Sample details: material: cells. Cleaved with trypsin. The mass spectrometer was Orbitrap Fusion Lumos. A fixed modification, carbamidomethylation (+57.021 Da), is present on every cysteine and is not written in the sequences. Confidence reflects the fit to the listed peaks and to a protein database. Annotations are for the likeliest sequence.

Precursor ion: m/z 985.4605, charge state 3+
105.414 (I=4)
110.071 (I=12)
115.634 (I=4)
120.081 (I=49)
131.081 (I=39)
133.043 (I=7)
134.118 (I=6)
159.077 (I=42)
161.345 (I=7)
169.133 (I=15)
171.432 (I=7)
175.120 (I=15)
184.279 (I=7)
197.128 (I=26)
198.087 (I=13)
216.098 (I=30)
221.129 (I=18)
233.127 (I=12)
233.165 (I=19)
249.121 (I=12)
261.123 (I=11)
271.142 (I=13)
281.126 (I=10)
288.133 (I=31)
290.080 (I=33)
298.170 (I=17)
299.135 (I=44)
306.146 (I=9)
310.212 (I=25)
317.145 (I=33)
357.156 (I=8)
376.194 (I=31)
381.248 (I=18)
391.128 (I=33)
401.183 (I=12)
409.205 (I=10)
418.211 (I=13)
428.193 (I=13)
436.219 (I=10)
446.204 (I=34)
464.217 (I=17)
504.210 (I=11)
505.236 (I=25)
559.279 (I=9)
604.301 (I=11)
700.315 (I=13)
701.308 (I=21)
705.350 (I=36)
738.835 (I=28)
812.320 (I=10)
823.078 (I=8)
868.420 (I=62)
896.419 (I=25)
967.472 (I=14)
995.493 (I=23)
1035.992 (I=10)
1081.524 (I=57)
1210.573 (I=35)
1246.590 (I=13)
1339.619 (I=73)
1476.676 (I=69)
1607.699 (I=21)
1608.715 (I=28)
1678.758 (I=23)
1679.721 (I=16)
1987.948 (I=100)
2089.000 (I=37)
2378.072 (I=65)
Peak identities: y1 +R (175.12); y3 +SN (376.19); y4 +E (505.24); y5 +V (604.30); y6 +T (705.35); y7 +Y (868.42); y8 +V (967.47); y9 +N (1081.52); y10 +E (1210.57); y11 +E (1339.62); y12 +H (1476.68); y12 2+ (738.84); y13 +M (1607.70); y14 +A (1678.76); y15 2+ +L (896.42); y17 +PV (1987.95); y18 +T (2089.00); y20 +CE (2378.07); b2 +SA (159.08); b3 +G (216.10); b4 +T (317.15); b5 +F (464.22); y18-H2O 2+ (1035.99); b3-H2O (198.09); b4-H2O (299.14); b5-H2O (446.20); b6-H2O (559.28); a2 (131.08); a5 (436.22); internal-PV-CO (169.13); internal-PV (197.13); internal-GTF-H2O (288.13); internal-CE (290.08); internal-GTF (306.15); internal-PVL (310.21); internal-PVLA (381.25); internal-CET (391.13); internal-LCET (504.21); imm H (110.07); imm F (120.08); imm C(cam) (133.04); y13 isotope (1608.72)
Proposed peptides:
#1 SAGTFLCETPVLAMHEENVYTVESNR | 0.99
Formula: C126H196N34O44S2 | Monoisotopic mass: 2953.3586 Da | Precursor mass error: +0.4 ppm | Matched intensity: 81% | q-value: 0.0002